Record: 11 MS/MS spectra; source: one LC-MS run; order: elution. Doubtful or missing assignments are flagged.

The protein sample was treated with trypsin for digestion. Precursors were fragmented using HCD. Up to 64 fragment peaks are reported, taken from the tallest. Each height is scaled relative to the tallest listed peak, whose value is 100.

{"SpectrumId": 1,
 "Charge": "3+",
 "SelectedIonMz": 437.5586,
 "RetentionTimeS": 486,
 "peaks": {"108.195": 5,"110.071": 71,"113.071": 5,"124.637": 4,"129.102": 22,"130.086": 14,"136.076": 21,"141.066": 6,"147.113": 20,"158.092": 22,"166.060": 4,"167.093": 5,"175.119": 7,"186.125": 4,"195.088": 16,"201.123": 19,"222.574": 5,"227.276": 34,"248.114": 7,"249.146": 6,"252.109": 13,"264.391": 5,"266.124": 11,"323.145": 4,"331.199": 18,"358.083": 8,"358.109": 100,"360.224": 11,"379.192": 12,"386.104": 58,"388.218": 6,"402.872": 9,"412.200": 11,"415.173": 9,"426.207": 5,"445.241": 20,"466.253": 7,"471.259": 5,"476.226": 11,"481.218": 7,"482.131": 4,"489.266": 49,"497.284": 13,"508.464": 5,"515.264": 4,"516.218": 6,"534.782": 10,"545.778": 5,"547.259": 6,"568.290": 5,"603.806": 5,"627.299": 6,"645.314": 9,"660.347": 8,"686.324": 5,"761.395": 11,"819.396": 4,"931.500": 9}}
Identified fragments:
110.071  immonium H
129.102  y1-H2O
158.092  a2
136.076  immonium Y
147.113  y1
130.086  y1-NH3
252.109  internal GHG
497.284  y4
360.224  y3
476.226  b9^2
761.395  y6
266.124  internal AGH
534.782  y9^2
415.173  internal YHN
931.500  y8
660.347  y5
466.253  y8^2
516.218  internal TYHN
249.146  y4^2
515.264  internal LTYH
323.145  internal AGHG
Peptide: NAGHGLTYHNVK
Reliability: 99%
Mass error: +0.9 ppm | Observed mass: 1309.654 Da | Residues whose order the peaks leave open: N1-G3, G5-L6, N10-V11

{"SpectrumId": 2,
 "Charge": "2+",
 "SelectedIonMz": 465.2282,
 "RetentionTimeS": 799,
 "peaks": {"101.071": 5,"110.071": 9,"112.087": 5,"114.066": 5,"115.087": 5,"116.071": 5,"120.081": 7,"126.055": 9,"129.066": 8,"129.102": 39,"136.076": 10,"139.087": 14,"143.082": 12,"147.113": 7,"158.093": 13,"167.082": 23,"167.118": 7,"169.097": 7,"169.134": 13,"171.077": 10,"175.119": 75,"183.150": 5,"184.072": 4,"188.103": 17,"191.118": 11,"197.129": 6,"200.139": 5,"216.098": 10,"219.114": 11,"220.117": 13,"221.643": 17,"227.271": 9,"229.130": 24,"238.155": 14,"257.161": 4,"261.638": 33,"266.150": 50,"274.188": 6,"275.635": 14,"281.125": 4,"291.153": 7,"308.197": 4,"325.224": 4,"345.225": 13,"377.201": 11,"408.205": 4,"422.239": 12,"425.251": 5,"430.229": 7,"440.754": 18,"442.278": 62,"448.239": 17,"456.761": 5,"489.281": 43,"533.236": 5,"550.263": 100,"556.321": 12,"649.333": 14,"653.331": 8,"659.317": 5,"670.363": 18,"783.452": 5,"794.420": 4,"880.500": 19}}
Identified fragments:
550.263  y4
175.119  y1
266.150  internal S(-h2o)PV
649.333  y5
275.635  y4^2
158.093  y1-NH3
136.076  immonium Y
112.087  immonium R-NH3
533.236  y4-NH3
281.125  b4
408.205  y7^2
184.072  b3
Peptide: GGS(-h2o)PVPYDR
Reliability: 85%
Mass error: +1.7 ppm | Observed mass: 928.442 Da | Residues whose order the peaks leave open: P6-D8

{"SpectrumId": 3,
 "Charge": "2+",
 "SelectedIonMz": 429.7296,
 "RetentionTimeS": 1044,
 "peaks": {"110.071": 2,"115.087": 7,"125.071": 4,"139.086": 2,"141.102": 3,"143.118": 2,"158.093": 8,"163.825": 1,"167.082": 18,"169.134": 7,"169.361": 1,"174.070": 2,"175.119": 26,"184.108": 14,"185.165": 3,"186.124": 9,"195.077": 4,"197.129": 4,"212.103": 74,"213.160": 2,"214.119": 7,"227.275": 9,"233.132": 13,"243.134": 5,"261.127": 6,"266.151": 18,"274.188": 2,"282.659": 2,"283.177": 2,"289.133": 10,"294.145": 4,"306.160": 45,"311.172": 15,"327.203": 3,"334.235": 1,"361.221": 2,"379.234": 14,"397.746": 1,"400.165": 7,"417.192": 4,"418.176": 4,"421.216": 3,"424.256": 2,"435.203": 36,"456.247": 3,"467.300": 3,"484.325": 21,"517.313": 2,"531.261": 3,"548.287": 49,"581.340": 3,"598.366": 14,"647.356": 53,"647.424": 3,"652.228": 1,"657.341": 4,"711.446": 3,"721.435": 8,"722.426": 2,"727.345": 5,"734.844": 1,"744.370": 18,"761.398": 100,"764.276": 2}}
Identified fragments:
761.398  y6
212.103  b2
647.356  y5
548.287  y4
306.160  y2
435.203  y3
175.119  y1
744.370  y6-NH3
311.172  b3
184.108  a2
289.133  y2-NH3
186.124  internal NV-CO
158.093  y1-NH3
214.119  internal NV
243.134  internal IE
417.192  y3-H2O
418.176  y3-NH3
294.145  b3-NH3
195.077  b2-NH3
327.203  internal NVI
531.261  y4-NH3
185.165  internal VI-CO
421.216  parent-NH3^2
456.247  internal NVIE
213.160  internal VI
283.177  a3
424.256  b4
Peptide: PNVIEMR
Reliability: 99%
Mass error: +2.0 ppm | Observed mass: 857.445 Da | Residues whose order the peaks leave open: none

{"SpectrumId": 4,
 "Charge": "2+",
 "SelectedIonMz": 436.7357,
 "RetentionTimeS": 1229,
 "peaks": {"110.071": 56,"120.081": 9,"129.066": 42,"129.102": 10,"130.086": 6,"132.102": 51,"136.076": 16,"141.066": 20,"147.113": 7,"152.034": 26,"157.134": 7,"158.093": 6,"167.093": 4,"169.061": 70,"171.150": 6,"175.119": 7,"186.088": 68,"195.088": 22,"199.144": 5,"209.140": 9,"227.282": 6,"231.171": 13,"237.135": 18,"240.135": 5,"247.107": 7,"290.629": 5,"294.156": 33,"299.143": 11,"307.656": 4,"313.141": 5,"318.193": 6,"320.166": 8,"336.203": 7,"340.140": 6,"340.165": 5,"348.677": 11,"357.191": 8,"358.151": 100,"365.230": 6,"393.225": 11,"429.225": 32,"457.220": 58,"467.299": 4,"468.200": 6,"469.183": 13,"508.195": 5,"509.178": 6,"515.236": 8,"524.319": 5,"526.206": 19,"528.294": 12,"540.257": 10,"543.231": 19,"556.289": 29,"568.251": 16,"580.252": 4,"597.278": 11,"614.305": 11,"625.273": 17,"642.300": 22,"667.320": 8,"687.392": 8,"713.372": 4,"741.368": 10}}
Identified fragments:
358.151  internal YGH
169.061  b2-NH3
186.088  b2
457.220  internal YGHV
110.071  immonium H
132.102  y1
294.156  internal GHV
642.300  b6
543.231  b5
526.206  b5-NH3
625.273  b6-NH3
136.076  immonium Y
231.171  y2
393.225  internal GHVV
614.305  a6
741.368  b7
515.236  a5
336.203  internal HVV
158.093  a2
524.319  y5
313.141  b6-NH3^2
467.299  y4
713.372  a7
Peptide: GQYGHVVI
Reliability: 50%
Also possible: GQYGHVVL (prob. 50%)
I/L variants: identical fragment masses.
Observed mass: 871.457 Da

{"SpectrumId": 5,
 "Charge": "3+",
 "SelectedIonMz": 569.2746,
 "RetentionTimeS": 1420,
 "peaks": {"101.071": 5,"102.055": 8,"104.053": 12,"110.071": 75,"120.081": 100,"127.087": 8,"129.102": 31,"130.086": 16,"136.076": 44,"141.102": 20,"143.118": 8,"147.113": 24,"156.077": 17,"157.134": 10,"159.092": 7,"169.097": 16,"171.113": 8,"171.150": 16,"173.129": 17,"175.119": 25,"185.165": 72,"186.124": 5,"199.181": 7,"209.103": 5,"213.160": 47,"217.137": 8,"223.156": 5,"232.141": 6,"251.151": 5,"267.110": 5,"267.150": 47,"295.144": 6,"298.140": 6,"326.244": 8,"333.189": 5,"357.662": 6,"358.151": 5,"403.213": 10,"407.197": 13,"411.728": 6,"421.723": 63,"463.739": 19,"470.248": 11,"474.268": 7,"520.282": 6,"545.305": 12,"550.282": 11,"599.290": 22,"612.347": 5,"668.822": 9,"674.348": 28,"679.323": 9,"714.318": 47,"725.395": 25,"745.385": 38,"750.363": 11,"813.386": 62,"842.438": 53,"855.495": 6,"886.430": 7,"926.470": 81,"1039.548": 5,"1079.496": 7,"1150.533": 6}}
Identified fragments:
120.081  immonium F
110.071  immonium H
136.076  immonium Y
175.119  y1
171.150  a2
104.053  immonium M
550.282  y4
750.363  y6
403.213  y3
679.323  y5
102.055  immonium E
1079.496  y10
1150.533  y11
358.151  internal YGH
Peptide: VVYGHAGNSAAEFPMR
Reliability: 75%
Observed mass: 1704.802 Da

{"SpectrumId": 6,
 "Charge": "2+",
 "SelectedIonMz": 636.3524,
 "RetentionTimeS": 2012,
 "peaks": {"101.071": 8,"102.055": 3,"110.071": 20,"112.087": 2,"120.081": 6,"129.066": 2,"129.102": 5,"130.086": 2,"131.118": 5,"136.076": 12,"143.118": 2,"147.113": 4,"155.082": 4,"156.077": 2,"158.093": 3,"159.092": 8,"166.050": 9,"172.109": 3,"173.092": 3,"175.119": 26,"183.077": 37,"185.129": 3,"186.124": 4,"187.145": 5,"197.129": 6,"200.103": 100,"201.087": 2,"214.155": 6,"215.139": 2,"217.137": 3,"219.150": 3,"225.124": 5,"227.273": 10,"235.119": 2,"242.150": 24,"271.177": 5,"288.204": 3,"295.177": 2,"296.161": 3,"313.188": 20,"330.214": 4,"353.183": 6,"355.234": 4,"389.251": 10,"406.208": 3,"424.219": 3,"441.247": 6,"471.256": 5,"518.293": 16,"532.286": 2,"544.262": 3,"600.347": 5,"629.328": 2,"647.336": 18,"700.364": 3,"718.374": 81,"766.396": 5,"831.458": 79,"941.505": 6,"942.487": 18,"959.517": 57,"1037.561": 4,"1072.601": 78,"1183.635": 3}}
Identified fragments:
200.103  b2
718.374  y6
831.458  y7
1072.601  y9
959.517  y8
183.077  b2-NH3
175.119  y1
242.150  internal QL
313.188  b3
647.336  y5
942.487  y8-NH3
518.293  y4
389.251  y3
101.071  immonium Q
941.505  y8-H2O
197.129  internal TL-H2O
214.155  internal QL-CO
441.247  b4
187.145  internal TL-CO
271.177  y2-NH3
471.256  y8-H2O^2
355.234  internal LQI
172.109  a2
424.219  b4-NH3
1183.635  y10-NH3
288.204  y2
185.129  internal IA
296.161  b3-NH3
158.093  y1-NH3
102.055  immonium E
700.364  y6-H2O
173.092  internal AE-CO
215.139  internal TL
112.087  immonium R-NH3
201.087  internal AE
295.177  b3-H2O
629.328  y5-H2O
Peptide: AQLQIAEETLR
Reliability: 99%
Mass error: +1.7 ppm | Observed mass: 1270.690 Da | Residues whose order the peaks leave open: A1-Q2

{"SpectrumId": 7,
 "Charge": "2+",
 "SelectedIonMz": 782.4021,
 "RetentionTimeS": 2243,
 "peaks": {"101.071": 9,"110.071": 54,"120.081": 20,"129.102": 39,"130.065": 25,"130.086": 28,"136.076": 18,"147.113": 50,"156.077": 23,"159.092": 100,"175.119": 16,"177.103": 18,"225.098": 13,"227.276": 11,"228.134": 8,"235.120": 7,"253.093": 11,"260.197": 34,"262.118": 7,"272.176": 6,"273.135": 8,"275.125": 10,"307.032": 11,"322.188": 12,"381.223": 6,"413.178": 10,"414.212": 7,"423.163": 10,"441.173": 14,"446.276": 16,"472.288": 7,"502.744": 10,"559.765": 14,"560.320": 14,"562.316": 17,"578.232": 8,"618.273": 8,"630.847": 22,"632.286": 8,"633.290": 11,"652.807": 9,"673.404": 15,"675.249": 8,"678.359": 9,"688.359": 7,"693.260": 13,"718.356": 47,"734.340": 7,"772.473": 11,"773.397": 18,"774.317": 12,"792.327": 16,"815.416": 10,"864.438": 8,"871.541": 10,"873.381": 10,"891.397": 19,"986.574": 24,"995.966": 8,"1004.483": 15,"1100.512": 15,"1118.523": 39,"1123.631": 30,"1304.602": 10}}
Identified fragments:
159.092  immonium W
110.071  immonium H
147.113  y1
1118.523  b10
129.102  y1-H2O
260.197  y2
1123.631  y9
130.086  y1-NH3
986.574  y8
630.847  y10^2
891.397  b8
773.397  parent-H2O^2
562.316  y9^2
446.276  y3
792.327  b7
1100.512  b10-H2O
673.404  y5
1004.483  b9
559.765  b10^2
560.320  y4
441.173  b4
225.098  internal N(deam)H-CO
693.260  b6
774.317  b7-H2O
253.093  internal N(deam)H
772.473  y6
873.381  b8-H2O
423.163  b4-H2O
275.125  internal HH
413.178  a4
1304.602  b11
502.744  b9^2
871.541  y7
652.807  b11^2
675.249  b6-H2O
228.134  internal LN
578.232  b5
414.212  internal LNW
688.359  y11^2
Peptide: TSN(deam)HHDVVLNWLK
Reliability: 99%
Mass error: +3.5 ppm | Observed mass: 1562.790 Da | Residues whose order the peaks leave open: T1-S2

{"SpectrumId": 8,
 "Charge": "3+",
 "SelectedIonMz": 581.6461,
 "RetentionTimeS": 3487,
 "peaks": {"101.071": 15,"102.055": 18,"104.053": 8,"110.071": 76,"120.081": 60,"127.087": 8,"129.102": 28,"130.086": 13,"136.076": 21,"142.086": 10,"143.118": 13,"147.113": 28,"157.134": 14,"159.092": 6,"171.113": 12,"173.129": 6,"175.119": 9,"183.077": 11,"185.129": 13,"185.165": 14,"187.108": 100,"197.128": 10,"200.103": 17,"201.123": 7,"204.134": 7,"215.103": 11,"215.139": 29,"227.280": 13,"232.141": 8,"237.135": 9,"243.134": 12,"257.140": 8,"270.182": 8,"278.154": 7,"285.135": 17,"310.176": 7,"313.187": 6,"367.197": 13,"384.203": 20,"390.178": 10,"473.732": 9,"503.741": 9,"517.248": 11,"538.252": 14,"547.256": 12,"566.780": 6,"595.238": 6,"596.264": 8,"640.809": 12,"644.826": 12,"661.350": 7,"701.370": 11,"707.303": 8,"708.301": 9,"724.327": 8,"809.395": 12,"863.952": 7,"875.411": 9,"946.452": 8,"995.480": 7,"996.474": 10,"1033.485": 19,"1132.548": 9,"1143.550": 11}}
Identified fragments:
110.071  immonium H
120.081  immonium F
215.139  a2
1033.485  y8
102.055  a1
644.826  y11^2
243.134  b2
809.395  y6
701.370  y12^2
517.248  y8^2
473.732  y7^2
1132.548  y9
946.452  y7
270.182  internal VLG
566.780  y9^2
Peptide: ELVLGVVSHNFRPEF
Reliability: 95%
Mass error: +0.8 ppm | Observed mass: 1741.916 Da | Residues whose order the peaks leave open: E1-L2, G5-V6, N10-F15

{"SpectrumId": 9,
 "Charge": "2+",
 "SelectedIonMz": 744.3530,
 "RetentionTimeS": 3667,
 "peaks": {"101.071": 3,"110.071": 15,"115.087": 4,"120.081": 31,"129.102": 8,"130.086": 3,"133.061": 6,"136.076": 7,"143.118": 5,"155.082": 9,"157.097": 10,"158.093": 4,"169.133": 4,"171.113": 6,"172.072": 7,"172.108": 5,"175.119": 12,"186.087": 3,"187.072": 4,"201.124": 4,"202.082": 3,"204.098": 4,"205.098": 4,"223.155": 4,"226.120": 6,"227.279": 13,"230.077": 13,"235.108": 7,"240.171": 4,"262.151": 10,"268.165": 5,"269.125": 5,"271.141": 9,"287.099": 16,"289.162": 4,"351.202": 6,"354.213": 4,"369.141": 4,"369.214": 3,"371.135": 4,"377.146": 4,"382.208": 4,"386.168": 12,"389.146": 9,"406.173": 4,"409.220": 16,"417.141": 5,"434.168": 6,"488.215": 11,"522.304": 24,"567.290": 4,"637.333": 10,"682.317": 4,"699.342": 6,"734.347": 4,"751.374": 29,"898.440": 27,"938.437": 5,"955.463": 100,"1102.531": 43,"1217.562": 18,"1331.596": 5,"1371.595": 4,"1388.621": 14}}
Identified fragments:
955.463  y8
1102.531  y9
120.081  immonium F
751.374  y6
898.440  y7
522.304  y4
1217.562  y10
287.099  internal GND
409.220  y3
1388.621  y12
230.077  internal ND
386.168  b4
175.119  y1
157.097  b2
637.333  y5
262.151  y2
271.141  b3
129.102  a2
172.072  internal GN
235.108  internal FS
434.168  internal GNDF
938.437  y8-NH3
1331.596  y11
369.141  b4-NH3
1371.595  y12-NH3
158.093  y1-NH3
734.347  y6-NH3
205.098  internal FG
377.146  internal NDF
202.082  internal ND-CO
Peptide: VGNDFGFNDIFSR
Reliability: 99%
Mass error: +4.9 ppm | Observed mass: 1486.691 Da | Residues whose order the peaks leave open: none

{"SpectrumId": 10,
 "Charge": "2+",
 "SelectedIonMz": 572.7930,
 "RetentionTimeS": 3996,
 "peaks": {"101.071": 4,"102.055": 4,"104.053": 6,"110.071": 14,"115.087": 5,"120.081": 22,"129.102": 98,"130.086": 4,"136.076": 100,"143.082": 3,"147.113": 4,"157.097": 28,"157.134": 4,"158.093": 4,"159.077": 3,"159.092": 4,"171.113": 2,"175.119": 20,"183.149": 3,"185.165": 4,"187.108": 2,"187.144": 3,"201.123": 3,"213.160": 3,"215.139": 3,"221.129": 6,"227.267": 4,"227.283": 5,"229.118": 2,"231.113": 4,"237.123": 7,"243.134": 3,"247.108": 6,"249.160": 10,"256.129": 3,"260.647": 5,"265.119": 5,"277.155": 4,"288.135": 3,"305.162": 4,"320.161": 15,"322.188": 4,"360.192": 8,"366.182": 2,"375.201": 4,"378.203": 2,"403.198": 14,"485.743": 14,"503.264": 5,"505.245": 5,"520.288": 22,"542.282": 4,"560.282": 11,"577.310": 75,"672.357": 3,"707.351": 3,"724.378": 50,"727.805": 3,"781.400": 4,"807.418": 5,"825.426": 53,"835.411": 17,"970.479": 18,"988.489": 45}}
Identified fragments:
136.076  immonium Y
129.102  a1
577.310  y5
825.426  y7
724.378  y6
988.489  y8
157.097  b1
120.081  immonium F
520.288  y4
175.119  y1
320.161  b2
403.198  b3-H2O
485.743  y8-H2O^2
560.282  y5-NH3
237.123  internal YT-CO
247.108  internal YT-H2O
503.264  y4-NH3
265.119  internal YT
807.418  y7-H2O
260.647  y4^2
305.162  y2-NH3
158.093  y1-NH3
322.188  y2
707.351  y6-NH3
256.129  internal GPT
Peptide: (carb)-IYTFGPTFR
Reliability: 85%
Mass error: +0.1 ppm | Observed mass: 1143.571 Da | Residues whose order the peaks leave open: P6-T7

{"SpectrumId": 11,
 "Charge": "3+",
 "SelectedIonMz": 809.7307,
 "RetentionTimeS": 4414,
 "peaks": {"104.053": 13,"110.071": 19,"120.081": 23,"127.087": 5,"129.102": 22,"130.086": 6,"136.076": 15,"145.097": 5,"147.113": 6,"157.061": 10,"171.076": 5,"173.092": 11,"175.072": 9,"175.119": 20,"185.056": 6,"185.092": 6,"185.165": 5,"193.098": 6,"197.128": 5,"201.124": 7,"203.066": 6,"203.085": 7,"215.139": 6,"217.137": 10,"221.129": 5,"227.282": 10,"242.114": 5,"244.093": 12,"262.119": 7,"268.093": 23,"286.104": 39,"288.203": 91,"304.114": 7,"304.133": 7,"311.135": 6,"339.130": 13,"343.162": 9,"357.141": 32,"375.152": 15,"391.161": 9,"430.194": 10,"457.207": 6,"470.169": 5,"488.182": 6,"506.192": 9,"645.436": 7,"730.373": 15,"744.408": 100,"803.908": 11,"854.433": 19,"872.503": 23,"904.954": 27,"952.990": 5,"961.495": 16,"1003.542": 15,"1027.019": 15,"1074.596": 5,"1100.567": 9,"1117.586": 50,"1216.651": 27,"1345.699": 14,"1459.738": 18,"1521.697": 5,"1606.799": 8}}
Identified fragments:
744.408  y6
288.203  y2
1117.586  y9
286.104  b3-H2O
357.141  b4-H2O
1216.651  y10
904.954  y15^2
872.503  y7
120.081  immonium F
175.119  y1
854.433  y14^2
1459.738  y12
961.495  y16^2
730.373  y12^2
1027.019  y17^2
1003.542  y8
375.152  b4
1345.699  y11
104.053  immonium M
244.093  internal NE
173.092  internal TA
803.908  y13^2
343.162  internal NEV
175.072  a2
506.192  b5
391.161  internal FNE
1100.567  y9-NH3
1606.799  y13
304.133  internal TAM
304.114  b3
203.085  internal AM
262.119  internal FN
203.066  b2
488.182  b5-H2O
185.056  b2-H2O
457.207  internal NEVN
215.139  internal LT
952.990  y16-NH3^2
197.128  internal LT-H2O
145.097  internal TA-CO
Peptide: N(deam)STAMLTTFNEVNMKPIMDLR
Reliability: 98%
Mass error: +2.4 ppm | Observed mass: 2426.170 Da | Residues whose order the peaks leave open: N1-S2, P16-D19